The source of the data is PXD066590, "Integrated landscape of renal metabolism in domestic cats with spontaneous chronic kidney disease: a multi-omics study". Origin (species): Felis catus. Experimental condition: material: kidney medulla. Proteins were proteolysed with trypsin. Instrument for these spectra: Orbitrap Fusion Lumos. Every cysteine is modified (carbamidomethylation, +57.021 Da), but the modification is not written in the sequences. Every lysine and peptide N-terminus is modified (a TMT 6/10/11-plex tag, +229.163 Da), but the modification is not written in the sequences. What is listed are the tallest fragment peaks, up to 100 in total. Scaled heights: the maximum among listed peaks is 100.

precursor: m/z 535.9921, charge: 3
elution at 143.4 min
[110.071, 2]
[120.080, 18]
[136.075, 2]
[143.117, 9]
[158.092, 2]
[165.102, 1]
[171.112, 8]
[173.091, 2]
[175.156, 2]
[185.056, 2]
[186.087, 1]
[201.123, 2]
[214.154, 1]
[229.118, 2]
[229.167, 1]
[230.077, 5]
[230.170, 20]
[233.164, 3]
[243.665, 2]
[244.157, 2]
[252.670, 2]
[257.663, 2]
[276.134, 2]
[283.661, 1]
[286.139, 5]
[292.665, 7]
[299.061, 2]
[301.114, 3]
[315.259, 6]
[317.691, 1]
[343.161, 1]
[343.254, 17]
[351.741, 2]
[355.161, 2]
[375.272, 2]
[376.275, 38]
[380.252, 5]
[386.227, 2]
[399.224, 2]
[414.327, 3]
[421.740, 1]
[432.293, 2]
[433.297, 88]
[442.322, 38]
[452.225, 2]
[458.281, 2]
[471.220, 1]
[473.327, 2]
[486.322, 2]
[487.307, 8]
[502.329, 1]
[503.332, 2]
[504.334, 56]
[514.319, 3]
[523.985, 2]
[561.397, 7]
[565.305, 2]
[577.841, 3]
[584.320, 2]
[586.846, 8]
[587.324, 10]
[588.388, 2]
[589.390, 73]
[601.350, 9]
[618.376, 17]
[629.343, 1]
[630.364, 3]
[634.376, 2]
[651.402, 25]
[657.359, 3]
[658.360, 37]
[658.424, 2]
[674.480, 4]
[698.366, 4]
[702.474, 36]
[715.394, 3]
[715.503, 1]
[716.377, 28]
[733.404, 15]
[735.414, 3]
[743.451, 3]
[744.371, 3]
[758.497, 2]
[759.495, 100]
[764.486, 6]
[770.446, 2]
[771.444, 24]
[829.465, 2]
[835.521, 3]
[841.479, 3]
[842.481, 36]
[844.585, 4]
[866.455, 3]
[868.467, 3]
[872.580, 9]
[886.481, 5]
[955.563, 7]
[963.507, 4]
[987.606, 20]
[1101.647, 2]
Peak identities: y1 +K 376.28; y2 +Q 504.33; y2²⁺ 252.67; y3 +F 651.40; y4 +L 764.49; y5 +A 835.52; b2 +VE 458.28; b3 +E 587.32; b4 +A 658.36; b5 +I 771.44; b6 +A 842.48; b7 +L 955.56; y2-H2O 486.32; y2-NH3 487.31; y2-NH3²⁺ 244.16; y3-NH3 634.38; y3-NH3²⁺ 317.69; y9-H2O²⁺ 630.36; a5 743.45; immonium F 120.08; intact tag 230.17
Top candidate: VEEAIALFQK
Probability: 0.99
PTMs: only the fixed ones; Theoretical neutral mass: 1604.9543 Da; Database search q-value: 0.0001; Observed mass: 1604.954 Da; Order not fixed by the main ion series: V1-E2
Looks chimeric with: LVFLGLDNAGK, 3+, precursor 535.66. Ions: y2 433.30; b2 442.32; b3 589.39; y4 618.38; b4 702.47; y5 733.40; b5 759.50; b6 872.58; b7 987.61; b8 1101.65